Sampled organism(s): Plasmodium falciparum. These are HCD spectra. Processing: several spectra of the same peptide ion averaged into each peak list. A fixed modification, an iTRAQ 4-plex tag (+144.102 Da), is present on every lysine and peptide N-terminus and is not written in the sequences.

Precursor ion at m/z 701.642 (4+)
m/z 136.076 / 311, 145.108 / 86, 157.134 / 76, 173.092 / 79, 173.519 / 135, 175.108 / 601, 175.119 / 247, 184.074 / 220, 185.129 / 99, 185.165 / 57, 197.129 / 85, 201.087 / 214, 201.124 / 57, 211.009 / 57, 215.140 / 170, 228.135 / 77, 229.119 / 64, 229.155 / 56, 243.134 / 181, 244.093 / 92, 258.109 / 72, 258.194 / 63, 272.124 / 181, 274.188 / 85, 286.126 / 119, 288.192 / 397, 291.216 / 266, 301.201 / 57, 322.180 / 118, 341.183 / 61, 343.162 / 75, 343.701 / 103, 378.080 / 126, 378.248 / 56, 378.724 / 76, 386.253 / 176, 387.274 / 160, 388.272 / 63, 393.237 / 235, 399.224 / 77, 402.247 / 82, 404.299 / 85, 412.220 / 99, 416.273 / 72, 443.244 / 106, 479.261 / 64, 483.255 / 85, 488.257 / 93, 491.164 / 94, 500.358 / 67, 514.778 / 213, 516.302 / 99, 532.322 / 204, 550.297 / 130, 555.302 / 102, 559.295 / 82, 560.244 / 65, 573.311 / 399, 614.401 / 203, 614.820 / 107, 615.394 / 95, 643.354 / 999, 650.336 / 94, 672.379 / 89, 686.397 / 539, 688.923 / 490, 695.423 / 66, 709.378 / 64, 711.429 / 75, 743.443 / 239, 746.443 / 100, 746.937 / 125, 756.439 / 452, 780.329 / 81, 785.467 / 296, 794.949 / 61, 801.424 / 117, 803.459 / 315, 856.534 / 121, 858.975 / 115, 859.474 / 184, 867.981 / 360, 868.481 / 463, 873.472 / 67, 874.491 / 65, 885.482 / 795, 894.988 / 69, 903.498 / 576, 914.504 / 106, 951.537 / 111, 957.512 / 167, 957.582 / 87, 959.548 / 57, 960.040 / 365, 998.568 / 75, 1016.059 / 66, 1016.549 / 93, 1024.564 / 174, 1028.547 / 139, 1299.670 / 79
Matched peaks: 175.119 = y1 | 274.188 = y2 | 387.274 = y3 | 500.358 = y4 | 614.401 = y5 | 743.443 = y6 | 856.534 = y7 | 957.582 = y8 | 615.394 = y9^2 | 688.923 = y10^2 | 746.443 = y11^2 | 803.459 = y12^2 | 867.981 = y13^2 | 903.498 = y14^2 | 960.040 = y15^2 | 1024.564 = y16^2 | 258.194 = b1 | 386.253 = b2 | 643.354 = b4 | 756.439 = b5 | 885.482 = b6 | 998.568 = b7 | 794.949 = y12-17^2 | 858.975 = y13-18^2 | 859.474 = y13-17^2 | 894.988 = y14-17^2 | 951.537 = y15-17^2 | 1016.059 = y16-17^2 | 157.134 = internal LA-28 | 173.092 = internal AE-28 | 185.129 = internal LA | 197.129 = internal TL-18 | 201.087 = internal AE | 215.140 = internal TL | 228.135 = internal NI | 243.134 = internal LE | 244.093 = internal EN | 258.109 = internal QE | 145.108 = intact tag | 388.272 = y3 M+1 | 746.937 = y11^2 M+1 | 868.481 = y13^2 M+1 | 1016.549 = y16-17^2 M+1
Putative peptide: LQEQLELAENDFKTLENILVR
Assignment confidence: confident
Modified residues: only the fixed ones
Theoretical neutral mass: 2802.5371 Da
Explained intensity: 53%
Backbone bonds with an ion: 19 of 20
Protein match: Falcilysin (FLN, Q76NL8)
Taxon: Plasmodium falciparum